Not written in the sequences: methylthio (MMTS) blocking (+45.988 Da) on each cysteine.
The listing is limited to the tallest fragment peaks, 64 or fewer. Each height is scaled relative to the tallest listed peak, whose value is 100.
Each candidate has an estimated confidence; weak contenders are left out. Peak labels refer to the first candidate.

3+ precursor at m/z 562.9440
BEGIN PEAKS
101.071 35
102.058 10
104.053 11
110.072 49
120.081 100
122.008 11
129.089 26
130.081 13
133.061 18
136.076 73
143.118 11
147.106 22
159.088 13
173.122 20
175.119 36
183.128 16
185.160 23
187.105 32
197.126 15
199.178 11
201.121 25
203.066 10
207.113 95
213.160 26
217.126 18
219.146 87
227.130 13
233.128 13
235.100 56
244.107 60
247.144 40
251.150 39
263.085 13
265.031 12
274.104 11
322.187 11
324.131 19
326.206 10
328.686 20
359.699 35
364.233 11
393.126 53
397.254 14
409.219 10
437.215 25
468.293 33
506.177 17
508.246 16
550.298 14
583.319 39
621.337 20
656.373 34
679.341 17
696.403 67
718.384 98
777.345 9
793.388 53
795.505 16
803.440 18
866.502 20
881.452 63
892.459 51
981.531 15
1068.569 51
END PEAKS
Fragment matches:
* 101.071 = Q immonium
* 110.072 = H immonium
* 263.085 = b2+
* 397.254 = y3+
* 468.293 = y4+
* 506.177 = b4+
* 583.319 = y5+
* 696.403 = y6+
* 866.502 = y8+
* 981.531 = y9+
* 1068.569 = y10+
Likeliest peptide: ICDQISDAVLDAHLK (almost certain, 99%)
PTMs: only the fixed ones | Error: -0.9 ppm | Explained intensity: 18% | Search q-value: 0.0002 | Protein's organism: Gallus gallus

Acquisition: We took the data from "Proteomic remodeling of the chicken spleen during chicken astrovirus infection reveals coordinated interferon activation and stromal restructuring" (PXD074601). Source organism: Gallus gallus. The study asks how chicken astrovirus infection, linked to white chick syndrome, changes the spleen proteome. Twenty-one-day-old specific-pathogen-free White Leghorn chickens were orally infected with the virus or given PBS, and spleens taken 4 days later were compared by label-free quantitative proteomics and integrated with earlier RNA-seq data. Digestion: trypsin. The peptides were measured on Q Exactive.